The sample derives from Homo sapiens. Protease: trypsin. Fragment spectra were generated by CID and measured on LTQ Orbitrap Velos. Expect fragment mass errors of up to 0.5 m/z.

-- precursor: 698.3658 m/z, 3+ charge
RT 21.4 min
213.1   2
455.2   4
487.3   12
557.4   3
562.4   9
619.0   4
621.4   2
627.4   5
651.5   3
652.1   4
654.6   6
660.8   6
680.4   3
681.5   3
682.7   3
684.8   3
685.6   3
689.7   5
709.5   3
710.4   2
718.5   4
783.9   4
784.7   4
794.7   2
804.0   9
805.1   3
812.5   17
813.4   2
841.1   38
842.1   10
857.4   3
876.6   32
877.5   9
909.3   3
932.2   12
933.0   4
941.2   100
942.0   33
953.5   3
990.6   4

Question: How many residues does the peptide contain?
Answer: It contains 20 residues.

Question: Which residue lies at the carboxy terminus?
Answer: R, that is, arginine.

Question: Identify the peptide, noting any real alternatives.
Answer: IVEAGGMQALGLHLTDPSQR (firm)

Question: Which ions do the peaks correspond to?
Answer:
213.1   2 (b2)
455.2   4 (unknown)
487.3   12 (y4)
557.4   3 (unknown)
562.4   9 (y10 2+)
619.0   4 (y11 2+)
621.4   2 (unknown)
627.4   5 (unknown)
651.5   3 (unknown)
652.1   4 (unknown)
654.6   6 (y12 2+)
660.8   6 (unknown)
680.4   3 (unknown)
681.5   3 (unknown)
682.7   3 (unknown)
684.8   3 (unknown)
685.6   3 (unknown)
689.7   5 (unknown)
709.5   3 (unknown)
710.4   2 (unknown)
718.5   4 (y13 2+)
783.9   4 (y14 2+)
784.7   4 (unknown)
794.7   2 (unknown)
804.0   9 (b16 2+)
805.1   3 (unknown)
812.5   17 (y15 2+)
813.4   2 (unknown)
841.1   38 (y16 2+)
842.1   10 (unknown)
857.4   3 (b9)
876.6   32 (y17 2+)
877.5   9 (unknown)
909.3   3 (unknown)
932.2   12 (y18-H2O 2+)
933.0   4 (unknown)
941.2   100 (y18 2+)
942.0   33 (unknown)
953.5   3 (y8)
990.6   4 (y19 2+)

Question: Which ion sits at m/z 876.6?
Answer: What appears at m/z 876.6 is y17 2+, namely the last 17 residues (AGGMQALGLHLTDPSQR), charge 2+.

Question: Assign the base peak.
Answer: The peak at m/z 941.2 belongs to y18 2+, i.e. the last 18 residues (EAGGMQALGLHLTDPSQR), charge 2+.

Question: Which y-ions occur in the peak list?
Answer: y4, y8, y10, y11, y12, y13, y14, y15, y16, y17, y18 and y19.